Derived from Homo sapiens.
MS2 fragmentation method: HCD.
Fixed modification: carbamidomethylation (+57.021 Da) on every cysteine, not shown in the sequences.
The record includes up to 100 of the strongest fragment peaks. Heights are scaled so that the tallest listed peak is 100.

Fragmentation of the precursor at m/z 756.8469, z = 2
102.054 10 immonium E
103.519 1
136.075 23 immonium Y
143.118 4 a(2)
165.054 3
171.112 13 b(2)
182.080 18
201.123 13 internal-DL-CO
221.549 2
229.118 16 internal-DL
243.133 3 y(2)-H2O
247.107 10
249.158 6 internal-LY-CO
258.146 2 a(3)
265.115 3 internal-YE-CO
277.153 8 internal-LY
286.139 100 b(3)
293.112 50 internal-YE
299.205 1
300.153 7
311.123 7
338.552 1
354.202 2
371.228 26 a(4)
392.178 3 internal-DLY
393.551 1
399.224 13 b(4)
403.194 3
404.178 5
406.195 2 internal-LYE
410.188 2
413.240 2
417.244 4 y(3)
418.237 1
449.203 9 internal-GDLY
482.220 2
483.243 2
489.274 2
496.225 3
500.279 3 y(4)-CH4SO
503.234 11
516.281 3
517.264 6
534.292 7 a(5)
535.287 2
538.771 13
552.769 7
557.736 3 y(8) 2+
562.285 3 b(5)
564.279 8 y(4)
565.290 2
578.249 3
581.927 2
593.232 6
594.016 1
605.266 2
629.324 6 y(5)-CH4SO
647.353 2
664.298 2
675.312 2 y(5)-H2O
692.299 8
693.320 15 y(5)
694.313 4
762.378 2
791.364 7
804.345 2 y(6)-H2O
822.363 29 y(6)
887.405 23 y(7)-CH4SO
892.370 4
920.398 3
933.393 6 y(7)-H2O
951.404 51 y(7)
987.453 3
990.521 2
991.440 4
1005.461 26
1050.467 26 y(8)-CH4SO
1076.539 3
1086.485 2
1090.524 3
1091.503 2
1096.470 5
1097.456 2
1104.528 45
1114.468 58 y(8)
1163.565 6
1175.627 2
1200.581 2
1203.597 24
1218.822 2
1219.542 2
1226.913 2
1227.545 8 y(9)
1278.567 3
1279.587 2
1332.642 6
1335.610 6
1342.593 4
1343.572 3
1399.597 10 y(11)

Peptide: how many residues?
A total of 12 residues.

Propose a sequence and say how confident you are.
LGDLYEEEM[+15.9949]REL 99%

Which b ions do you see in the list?
b2, b3, b4 and b5.

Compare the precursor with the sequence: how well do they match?
Since the calculated m/z is 756.8480, the error works out to -1.4 ppm.

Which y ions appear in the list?
y3, y4, y5, y6, y7, y8, y9 and y11.